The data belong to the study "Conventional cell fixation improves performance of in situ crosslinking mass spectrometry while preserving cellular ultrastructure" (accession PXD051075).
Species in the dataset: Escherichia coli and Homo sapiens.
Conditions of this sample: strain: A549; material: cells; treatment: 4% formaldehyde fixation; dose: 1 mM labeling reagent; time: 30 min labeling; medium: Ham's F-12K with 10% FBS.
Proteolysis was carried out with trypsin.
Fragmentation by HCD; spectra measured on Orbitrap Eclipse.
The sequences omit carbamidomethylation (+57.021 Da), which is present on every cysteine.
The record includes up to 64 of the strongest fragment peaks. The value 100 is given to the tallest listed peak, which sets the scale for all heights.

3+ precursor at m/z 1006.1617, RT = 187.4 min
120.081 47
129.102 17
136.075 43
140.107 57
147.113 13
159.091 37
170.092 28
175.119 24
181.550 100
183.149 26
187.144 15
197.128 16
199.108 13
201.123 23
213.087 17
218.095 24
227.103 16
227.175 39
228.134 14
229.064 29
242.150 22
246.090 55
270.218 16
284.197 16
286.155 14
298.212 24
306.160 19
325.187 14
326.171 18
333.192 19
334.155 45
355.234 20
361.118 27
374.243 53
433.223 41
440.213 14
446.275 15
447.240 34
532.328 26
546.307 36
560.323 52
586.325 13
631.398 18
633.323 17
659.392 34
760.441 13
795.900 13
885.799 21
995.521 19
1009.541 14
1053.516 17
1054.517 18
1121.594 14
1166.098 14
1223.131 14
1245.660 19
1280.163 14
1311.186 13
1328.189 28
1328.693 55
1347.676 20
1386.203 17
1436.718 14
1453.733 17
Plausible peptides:
- NMDPLN(deam)DNIATLLHQSSDKFVSELWK (confidence 0.75)
- NMDPLNDN(deam)IATLLHQSSDKFVSELWK (confidence 0.10)
- none of these (confidence 0.15)
Source protein: Myosin-9 (MYH9, P35579)
Species: Homo sapiens
Measured neutral mass: 3015.463 Da
Labelled peaks (best match):
m/z 120.08: imm(F)
m/z 129.10: y1-H2O
m/z 147.11: y1
m/z 159.09: imm(W)
m/z 218.10: a2
m/z 229.06: b2-NH3
m/z 246.09: b2
m/z 326.17: internal-DPL
m/z 333.19: y2
m/z 361.12: b3
m/z 446.28: y3
m/z 795.90: y13^2+
m/z 1166.10: y20^2+
m/z 1280.16: y22^2+
m/z 1328.69: y23^2+
m/z 1386.20: y24^2+
m/z 1436.72: y12-NH3
m/z 1453.73: y12